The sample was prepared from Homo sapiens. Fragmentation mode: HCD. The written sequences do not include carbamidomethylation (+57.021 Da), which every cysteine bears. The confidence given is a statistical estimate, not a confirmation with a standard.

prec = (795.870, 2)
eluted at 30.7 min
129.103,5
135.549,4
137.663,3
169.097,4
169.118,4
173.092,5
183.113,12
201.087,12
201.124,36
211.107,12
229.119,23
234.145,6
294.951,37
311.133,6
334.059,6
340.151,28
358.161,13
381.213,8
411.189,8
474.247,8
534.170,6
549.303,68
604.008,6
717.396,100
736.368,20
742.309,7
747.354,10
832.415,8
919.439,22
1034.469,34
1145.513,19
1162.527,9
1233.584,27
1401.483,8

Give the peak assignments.
717.396: y7
549.303: y5
201.124: a2
1034.469: y10
340.151: b3-H2O
1233.584: y12
229.119: b2
919.439: y9
1145.513: y11-NH3
358.161: b3
211.107: b2-H2O
201.087: EA internal
1162.527: y11
832.415: y8
411.189: b4-H2O
381.213: y3
234.145: y2
129.103: y1-H2O
173.092: EA-CO internal
169.097: PA internal

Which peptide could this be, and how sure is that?
EVEAQDSDPAPAFSK
Reliability: very high, 99%

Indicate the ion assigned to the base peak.
m/z 717.396 = y7; the last 7 residues (PAPAFSK), charge 1+.

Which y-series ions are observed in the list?
y2, y3, y5, y7, y8, y9, y10, y11 and y12.